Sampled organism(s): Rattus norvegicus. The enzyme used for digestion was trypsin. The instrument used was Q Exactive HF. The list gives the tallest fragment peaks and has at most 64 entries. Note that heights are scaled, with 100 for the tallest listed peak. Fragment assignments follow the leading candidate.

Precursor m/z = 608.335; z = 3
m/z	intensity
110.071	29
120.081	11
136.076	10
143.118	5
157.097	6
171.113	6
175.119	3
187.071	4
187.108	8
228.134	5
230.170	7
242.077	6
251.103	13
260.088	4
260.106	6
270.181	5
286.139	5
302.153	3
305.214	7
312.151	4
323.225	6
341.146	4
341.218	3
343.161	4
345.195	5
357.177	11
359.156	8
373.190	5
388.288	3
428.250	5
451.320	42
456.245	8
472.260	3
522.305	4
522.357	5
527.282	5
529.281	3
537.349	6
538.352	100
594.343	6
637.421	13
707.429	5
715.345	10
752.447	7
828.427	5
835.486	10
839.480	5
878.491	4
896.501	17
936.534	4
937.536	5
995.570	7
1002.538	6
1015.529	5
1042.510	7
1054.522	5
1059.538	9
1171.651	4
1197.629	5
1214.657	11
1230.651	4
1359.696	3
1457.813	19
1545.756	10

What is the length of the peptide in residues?
Length: 16 residues.

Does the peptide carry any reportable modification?
Reportable modification: yes; a TMTpro tag on K16.

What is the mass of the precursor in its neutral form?
Applying (m/z − 1.00728) × 3 yields 1821.983 Da.

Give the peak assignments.
| m/z | ion |
|---|---|
| 143.118 | int. IG-CO |
| 157.097 | int. GV |
| 171.113 | int. IG |
| 187.071 | b2 |
| 187.108 | int. VS |
| 228.134 | int. GVA |
| 242.077 | int. GSD-H2O |
| 260.088 | int. GSD |
| 260.106 | int. AMG |
| 270.181 | int. IGV |
| 286.139 | int. DIG |
| 302.153 | int. VAM |
| 305.214 | tag ion |
| 341.218 | int. IGVA |
| 357.177 | b4 |
| 359.156 | int. VGSD |
| 373.190 | int. AMGI |
| 428.250 | a5 |
| 451.320 | y1 |
| 456.245 | b5 |
| 527.282 | b6 |
| 538.352 | y2 |
| 637.421 | y3 |
| 715.345 | b8 |
| 752.447 | y4 |
| 828.427 | b9 |
| 839.480 | y5 |
| 878.491 | y6-H2O |
| 896.501 | y6 |
| 995.570 | y7 |

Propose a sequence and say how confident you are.
ADIGVAMGIVGSDVSK[+304.2071]
Chance of being right: 99%
Alternatives: none found

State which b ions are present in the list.
b2, b4, b5, b6, b8 and b9.

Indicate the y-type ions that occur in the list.
y1, y2, y3, y4, y5, y6 and y7.